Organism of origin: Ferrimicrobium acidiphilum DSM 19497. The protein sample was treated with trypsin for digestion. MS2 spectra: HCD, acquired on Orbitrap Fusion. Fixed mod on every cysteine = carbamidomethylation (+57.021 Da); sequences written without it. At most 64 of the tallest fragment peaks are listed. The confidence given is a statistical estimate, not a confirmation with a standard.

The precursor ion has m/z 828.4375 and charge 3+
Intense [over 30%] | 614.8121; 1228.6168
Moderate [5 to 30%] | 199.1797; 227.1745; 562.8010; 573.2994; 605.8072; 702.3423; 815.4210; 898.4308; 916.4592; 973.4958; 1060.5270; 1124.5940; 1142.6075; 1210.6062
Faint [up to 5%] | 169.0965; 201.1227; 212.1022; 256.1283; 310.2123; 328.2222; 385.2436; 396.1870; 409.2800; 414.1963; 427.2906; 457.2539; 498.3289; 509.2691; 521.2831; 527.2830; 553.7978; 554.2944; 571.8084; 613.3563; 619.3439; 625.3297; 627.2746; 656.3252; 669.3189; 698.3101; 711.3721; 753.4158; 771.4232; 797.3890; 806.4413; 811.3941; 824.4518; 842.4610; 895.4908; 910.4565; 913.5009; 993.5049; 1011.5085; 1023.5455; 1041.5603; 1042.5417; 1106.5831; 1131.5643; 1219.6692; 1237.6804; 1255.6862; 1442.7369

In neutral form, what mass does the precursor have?
2482.291 Da, i.e. (m/z − 1.00728) × 3.

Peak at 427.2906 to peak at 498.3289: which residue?
It works out to 71.0383, which fits alanine (A) (residue mass 71.0371).

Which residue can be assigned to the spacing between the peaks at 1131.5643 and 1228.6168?
For a gap of 97.0525, the match is proline (P), with residue mass 97.0528.

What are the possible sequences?
IITVADGTAAQTIPASGTIEPATER (secure)

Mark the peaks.
y12 1228.62, y12^2 614.81, b12-18 1124.59, y5 573.30, y6 702.34, y10 1060.53, y12-18 1210.61, y9 973.50, y7 815.42, y12-18^2 605.81, b2 227.17, a2 199.18, b12 1142.61, b13-18 1237.68, y11 1131.56, b10 913.50, b9-18 824.45, b9 842.46, b10-18 895.49, b11 1041.56, b3 328.22, b4-18 409.28, internal PA 169.10, internal PAS 256.13, b6 613.36, b3-18 310.21, b8-18 753.42, b8 771.42, b5 498.33, b4 427.29, y20^2 993.50, b13 1255.69, internal PASGT 414.20, b11-18 1023.55, internal ITVA 385.24, internal TV 201.12, y14 1442.74, internal PASGTI 527.28

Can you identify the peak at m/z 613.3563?
The ion at m/z 613.3563 is b6, corresponding to the first 6 residues (IITVAD), charge 1+.